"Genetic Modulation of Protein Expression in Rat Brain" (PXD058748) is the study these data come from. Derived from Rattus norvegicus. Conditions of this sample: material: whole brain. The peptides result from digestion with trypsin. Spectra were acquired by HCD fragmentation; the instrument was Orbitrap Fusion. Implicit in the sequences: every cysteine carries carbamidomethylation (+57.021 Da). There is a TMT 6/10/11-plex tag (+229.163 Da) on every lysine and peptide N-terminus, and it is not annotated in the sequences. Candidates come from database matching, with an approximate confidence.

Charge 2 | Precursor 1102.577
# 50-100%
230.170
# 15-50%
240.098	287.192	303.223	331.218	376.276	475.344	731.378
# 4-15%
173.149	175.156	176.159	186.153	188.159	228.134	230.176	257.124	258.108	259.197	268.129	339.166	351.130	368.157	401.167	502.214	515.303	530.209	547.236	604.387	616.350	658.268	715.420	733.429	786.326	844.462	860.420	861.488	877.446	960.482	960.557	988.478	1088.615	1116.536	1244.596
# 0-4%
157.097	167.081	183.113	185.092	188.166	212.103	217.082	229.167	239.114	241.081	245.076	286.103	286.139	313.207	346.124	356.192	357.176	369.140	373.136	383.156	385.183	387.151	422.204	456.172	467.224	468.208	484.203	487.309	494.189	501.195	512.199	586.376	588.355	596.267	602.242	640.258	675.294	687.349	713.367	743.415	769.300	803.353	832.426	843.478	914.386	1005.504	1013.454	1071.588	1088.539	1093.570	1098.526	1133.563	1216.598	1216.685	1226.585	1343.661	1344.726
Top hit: TPSTDEQQQVQEEVK (0.99)
Modifications: only the fixed ones; Formula: C87[13C]8H156N22[15N]2O35; Calculated mass: 2203.1374 Da; Explained intensity: 76%; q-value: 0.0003; From protein: Small membrane A-kinase anchor protein (C9h2orf88, A0ABK0LCK5); Protein positions: 38-52; Species: Rattus norvegicus; Observed mass: 2203.139 Da
Fragment assignments:
intact tag: 230.170
b(1): 331.218
y(1): 376.276
a(1): 303.223
b(5): 731.378
y(2): 475.344
internal EQ-H2O: 240.098
y(3): 604.387
internal PSTD: 401.167
y(5): 861.488
b(6): 860.420
b(7): 988.478
y(4): 733.429
b(8): 1116.536
y(6): 960.557
b(9): 1244.596
internal PSTDE: 530.209
internal QQ: 257.124
y(5)-NH3: 844.462
a(7): 960.482
b(3): 515.303
internal PSTDEQ: 658.268
internal EQ: 258.108
internal PST-H2O: 268.129
y(7): 1088.615
internal VQE-H2O: 339.166
b(4): 616.350
internal QV: 228.134
y(4)-H2O: 715.420
a(6): 832.426
internal DE: 245.076
internal QEE-H2O: 369.140
a(8): 1088.539
y(3)-H2O: 586.376
internal TD: 217.082
internal QEE: 387.151
y(5)-H2O: 843.478
a(9): 1216.598
a(4): 588.355
internal PS: 185.092
internal PS-H2O: 167.081
internal DEQ: 373.136
internal QQQ: 385.183
internal PST: 286.139
a(3): 487.309
internal TDE: 346.124
internal QQV: 356.192
b(10): 1343.661
internal VQE: 357.176
y(7)-NH3: 1071.588
internal PS-CO: 157.097
p-H2O(2+): 1093.570
b(8)-H2O: 1098.526
internal DEQQ: 501.195
b(5)-H2O: 713.367
y(9): 1344.726
b(9)-H2O: 1226.585